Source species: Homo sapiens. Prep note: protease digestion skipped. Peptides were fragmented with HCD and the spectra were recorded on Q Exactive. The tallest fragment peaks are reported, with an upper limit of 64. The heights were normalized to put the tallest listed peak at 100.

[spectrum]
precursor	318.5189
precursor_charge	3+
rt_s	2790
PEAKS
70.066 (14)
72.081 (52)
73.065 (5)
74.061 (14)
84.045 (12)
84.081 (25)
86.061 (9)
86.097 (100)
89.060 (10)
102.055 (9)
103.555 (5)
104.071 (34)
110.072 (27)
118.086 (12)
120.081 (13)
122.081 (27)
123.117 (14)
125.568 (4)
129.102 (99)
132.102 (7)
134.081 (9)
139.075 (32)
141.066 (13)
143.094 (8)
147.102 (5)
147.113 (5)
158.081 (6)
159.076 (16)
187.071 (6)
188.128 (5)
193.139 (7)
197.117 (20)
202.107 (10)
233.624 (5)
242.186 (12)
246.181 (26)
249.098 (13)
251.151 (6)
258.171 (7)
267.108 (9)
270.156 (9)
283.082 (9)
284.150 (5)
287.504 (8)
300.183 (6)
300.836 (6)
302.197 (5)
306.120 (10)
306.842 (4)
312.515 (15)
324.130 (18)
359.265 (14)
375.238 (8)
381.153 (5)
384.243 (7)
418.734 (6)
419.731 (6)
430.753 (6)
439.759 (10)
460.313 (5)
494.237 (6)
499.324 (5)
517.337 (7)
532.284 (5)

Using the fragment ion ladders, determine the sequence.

Charge 3+ and m/z 318.5189 put the neutral mass of the precursor at 952.535 Da.

With water plus a proton (19.018) as the starting point, the y ladder from the C-terminus reads:
y1 118.086: +99.068 = V
y2 246.181: +128.095 = K
y3 359.265: +113.084 = L/I
y4 460.313: +101.048 = T
y5 517.337: +57.024 = G
What remains between the final y ion and the whole peptide (MH+)? 436.21 = a gap (residues unknown)

b series, N-terminal end first, starting from the mass of a proton (1.007):
b? 187.071: +186.064 = a gap that may be W, or A + D, or E + G (this step gives no order)
b? 324.130: +137.059 = H
b? 494.237: +170.107 = a gap that may be A + V, or G + L/I (this step gives no order)

Joining the ladders at b 324.130 and y 517.337: 113.08 = L/I

These singly charged ions give only part of the sequence: <186.064>HLGTLKV. Mass does not tell L from I, so L stands for either.

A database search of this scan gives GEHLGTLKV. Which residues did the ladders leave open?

186.064: GE, 186.064 by calculation
Its calculated mass is 952.534 Da, and the precursor gives 952.535.

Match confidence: very strong
Peak labels: 72.081: imm. V, 74.061: imm. T, 84.045: imm. E-H2O, 84.081: imm. K-NH3, 86.097: imm. L/I, 102.055: imm. E, 110.072: imm. H, 118.086: y1, 159.076: a2, 187.071: b2, 246.181: y2, 306.120: b3-H2O, 312.515: precursor-H2O 3+, 324.130: b3, 359.265: y3, 375.238: y7-H2O 2+, 384.243: y7 2+, 418.734: b8 2+, 439.759: y8-H2O 2+, 460.313: y4, 494.237: b5, 499.324: y5-H2O, 517.337: y5